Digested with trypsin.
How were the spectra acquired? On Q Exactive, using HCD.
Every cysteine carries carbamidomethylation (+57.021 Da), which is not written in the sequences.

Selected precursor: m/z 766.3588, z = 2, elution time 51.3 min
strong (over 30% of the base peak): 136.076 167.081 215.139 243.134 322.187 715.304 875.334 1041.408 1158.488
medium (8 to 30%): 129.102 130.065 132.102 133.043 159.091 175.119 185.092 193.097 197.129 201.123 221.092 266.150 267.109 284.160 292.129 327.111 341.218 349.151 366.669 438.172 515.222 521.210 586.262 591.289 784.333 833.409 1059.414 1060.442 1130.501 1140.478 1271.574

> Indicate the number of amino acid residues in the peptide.
Its length is 13 residues.

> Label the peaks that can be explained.
132.102: y1, 133.043: immonium C(cam), 167.081: internal PS-18, 185.092: internal PS, 243.134: y2-18, 266.150: internal PSV-18, 267.109: b2, 284.160: internal PSV, 349.151: b6-18^2, 438.172: b7^2, 515.222: b4, 521.210: b9-18^2, 586.262: b5, 715.304: b6, 875.334: b7, 1041.408: b9-18, 1059.414: b9, 1140.478: b10-18, 1158.488: b10, 1271.574: b11

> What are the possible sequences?
1. HEFTAECPSVLEL, probability 99%

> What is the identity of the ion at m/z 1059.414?
For m/z 1059.414, the assignment is b9: the first 9 residues (HEFTAECPS), charge 1+.